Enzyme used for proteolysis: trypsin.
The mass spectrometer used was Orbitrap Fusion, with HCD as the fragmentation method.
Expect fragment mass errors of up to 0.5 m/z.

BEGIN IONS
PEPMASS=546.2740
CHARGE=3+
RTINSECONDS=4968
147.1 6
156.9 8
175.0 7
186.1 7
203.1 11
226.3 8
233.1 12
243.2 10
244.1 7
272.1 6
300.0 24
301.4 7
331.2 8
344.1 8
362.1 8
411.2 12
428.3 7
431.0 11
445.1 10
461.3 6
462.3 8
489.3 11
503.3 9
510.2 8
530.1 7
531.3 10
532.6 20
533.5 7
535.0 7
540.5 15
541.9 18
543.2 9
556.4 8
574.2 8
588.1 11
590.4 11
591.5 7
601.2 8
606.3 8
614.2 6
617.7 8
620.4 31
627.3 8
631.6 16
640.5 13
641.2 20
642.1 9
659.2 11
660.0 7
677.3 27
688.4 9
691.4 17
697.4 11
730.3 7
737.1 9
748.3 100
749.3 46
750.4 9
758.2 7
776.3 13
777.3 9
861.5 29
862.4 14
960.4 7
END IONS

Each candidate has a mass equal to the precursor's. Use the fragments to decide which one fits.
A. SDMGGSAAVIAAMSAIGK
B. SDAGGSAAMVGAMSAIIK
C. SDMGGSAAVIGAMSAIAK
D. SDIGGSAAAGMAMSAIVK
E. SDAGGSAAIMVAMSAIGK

Answer: C
Matched fragment ions of the b and y series: 10 for A, 7 for B, 14 for C, 6 for D and 10 for E.

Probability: 99%
Marked peaks:
* 748.3 = y8+
* 749.3 = y8+ isotope
* 620.4 = y6+
* 861.5 = y9+
* 677.3 = b8+
* 691.4 = y7+
* 540.5 = prec-H2O+++
* 862.4 = y9+ isotope
* 776.3 = b9+
* 659.2 = b8-H2O+
* 489.3 = y5+
* 588.1 = b7-H2O+
* 203.1 = b2+
* 445.1 = b10++
* 606.3 = b7+
* 331.2 = y3+
* 960.4 = y10+
* 730.3 = y8-H2O+
* 175.0 = a2+
* 147.1 = y1+